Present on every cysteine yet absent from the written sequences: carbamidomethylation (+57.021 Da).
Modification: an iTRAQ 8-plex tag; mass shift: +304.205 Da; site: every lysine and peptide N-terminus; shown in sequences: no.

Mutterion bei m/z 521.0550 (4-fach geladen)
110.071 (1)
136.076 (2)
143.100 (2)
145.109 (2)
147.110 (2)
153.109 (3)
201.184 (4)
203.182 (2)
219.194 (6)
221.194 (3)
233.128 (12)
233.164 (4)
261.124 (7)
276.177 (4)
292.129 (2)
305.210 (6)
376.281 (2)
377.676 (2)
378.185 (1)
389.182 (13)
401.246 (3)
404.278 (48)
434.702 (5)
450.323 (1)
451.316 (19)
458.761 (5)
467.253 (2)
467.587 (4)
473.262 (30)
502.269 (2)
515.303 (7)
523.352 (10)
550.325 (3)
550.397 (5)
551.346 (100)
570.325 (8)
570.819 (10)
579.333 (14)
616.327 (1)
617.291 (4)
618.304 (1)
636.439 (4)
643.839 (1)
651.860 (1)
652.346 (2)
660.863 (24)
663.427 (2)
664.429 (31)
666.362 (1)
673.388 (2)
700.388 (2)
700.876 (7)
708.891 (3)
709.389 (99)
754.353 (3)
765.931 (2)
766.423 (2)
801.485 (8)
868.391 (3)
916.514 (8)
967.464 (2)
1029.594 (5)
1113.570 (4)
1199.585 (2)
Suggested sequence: VFIPYQIDHNVK
P(correct): 99%
PTMs: only the fixed ones
Formula: C84[13C]14H153N23[15N]2O24
Matched intensity: 86%
Bonds covered: 11 of 11
Source protein: Uncharacterized protein (PTTT1_LOCUS54550, A0A8J9TGV1)
Position in protein: 2-13
Species: Phaeodactylum tricornutum
Precursor neutral mass: 2080.191 Da
Order not shown by the fragments: none
Annotation: 451.316 y1+ +K, 801.485 y4+ +HNV, 401.246 y4++, 916.514 y5+ +D, 458.761 y5++, 1029.594 y6+ +I, 515.303 y6++, 579.333 y7++ +Q, 660.863 y8++ +Y, 473.262 y9+++ +P, 765.931 y10++ +I, 404.278 b1+ +V, 551.346 b2+ +F, 664.429 b3+ +I, 709.389 b9++, 766.423 b10++ +N, 570.325 y7-H2O++, 570.819 y7-NH3++, 651.860 y8-H2O++, 652.346 y8-NH3++, 700.388 b9-H2O++, 700.876 b9-NH3++, 376.281 a1+, 523.352 a2+, 636.439 a3+, 233.128 internal-PY-CO, 261.124 internal-PY, 292.129 internal-YQ, 389.182 internal-PYQ, 617.291 internal-PYQID, 754.353 internal-PYQIDH, 110.071 imm. H, 136.076 imm. Y, 305.210 cleaved tag

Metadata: The sample originates from Phaeodactylum tricornutum. Recorded for this sample: material: cells. The digest was prepared with trypsin. For these measurements the instrument was LTQ Orbitrap Velos.